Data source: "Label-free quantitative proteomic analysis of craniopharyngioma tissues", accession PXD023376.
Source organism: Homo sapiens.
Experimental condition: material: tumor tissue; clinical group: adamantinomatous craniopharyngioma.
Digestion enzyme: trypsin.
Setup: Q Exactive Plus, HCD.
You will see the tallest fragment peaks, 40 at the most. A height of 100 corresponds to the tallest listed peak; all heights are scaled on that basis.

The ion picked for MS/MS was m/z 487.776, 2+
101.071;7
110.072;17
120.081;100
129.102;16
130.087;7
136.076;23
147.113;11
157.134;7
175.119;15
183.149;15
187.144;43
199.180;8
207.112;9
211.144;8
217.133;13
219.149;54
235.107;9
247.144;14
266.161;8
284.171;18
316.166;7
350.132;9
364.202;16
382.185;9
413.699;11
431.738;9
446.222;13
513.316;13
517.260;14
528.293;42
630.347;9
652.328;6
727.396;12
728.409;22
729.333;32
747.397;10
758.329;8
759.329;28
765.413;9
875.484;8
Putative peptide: VFSIPFHK
Posterior probability: 99%
Modifications: none
Calculated monoisotopic mass: 973.5385 Da
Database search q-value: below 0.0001
Protein: Integrin alpha-2 (ITGA2, P17301)
Taxon: Homo sapiens
Peak labels:
101.071;7 = unknown
110.072;17 = Imm-H
120.081;100 = Imm-F
129.102;16 = y1-H2O
130.087;7 = y1-NH3
136.076;23 = unknown
147.113;11 = y1
157.134;7 = unknown
175.119;15 = unknown
183.149;15 = int. IP-CO
187.144;43 = unknown
199.180;8 = unknown
207.112;9 = int. FS-CO
211.144;8 = int. IP
217.133;13 = unknown
219.149;54 = a2
235.107;9 = int. FS
247.144;14 = b2
266.161;8 = y2-H2O
284.171;18 = y2
316.166;7 = b3-H2O
350.132;9 = unknown
364.202;16 = unknown
382.185;9 = int. PFH
413.699;11 = unknown
431.738;9 = unknown
446.222;13 = unknown
513.316;13 = unknown
517.260;14 = unknown
528.293;42 = y4
630.347;9 = unknown
652.328;6 = unknown
727.396;12 = unknown
728.409;22 = y6
729.333;32 = unknown
747.397;10 = unknown
758.329;8 = unknown
759.329;28 = unknown
765.413;9 = unknown
875.484;8 = y7